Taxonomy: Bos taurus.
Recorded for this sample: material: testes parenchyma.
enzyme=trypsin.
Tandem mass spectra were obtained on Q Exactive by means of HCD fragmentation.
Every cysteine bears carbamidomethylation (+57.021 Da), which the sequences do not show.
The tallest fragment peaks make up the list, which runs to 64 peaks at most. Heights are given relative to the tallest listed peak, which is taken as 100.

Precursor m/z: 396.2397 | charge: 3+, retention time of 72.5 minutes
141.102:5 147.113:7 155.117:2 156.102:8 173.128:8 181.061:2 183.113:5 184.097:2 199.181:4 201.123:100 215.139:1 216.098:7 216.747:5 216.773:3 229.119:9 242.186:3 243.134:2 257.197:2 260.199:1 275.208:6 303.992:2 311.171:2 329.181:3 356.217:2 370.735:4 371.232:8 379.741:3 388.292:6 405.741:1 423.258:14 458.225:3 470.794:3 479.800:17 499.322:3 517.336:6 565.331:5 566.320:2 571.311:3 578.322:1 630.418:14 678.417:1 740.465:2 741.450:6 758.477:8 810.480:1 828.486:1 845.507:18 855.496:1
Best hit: DILSQLEIKK (99%)
Monoisotopic mass: 1185.6969 Da
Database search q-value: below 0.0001
Protein match: Serpin A3-8 (SERPINA3-8, A6QPQ2)
Location: 323-332
Protein's organism: Bos taurus
Precursor neutral mass: 1185.697 Da
Explained peaks: y1 147.113 | a2 201.123 | int LE-CO 215.139 | int SQ 216.098 | b2 229.119 | int IK 242.186 | int LE 243.134 | y2-H2O 257.197 | y2 275.208 | int LSQ-H2O 311.171 | int LSQ 329.181 | int LEI 356.217 | y6-H2O++ 370.735 | y6-NH3++ 371.232 | y6++ 379.741 | y3 388.292 | y7++ 423.258 | int SQLE 458.225 | y8-H2O++ 470.794 | y8++ 479.800 | y4-H2O 499.322 | y4 517.336 | y5 630.418 | y6-H2O 740.465 | y6-NH3 741.450 | y6 758.477 | y7-NH3 828.486 | y7 845.507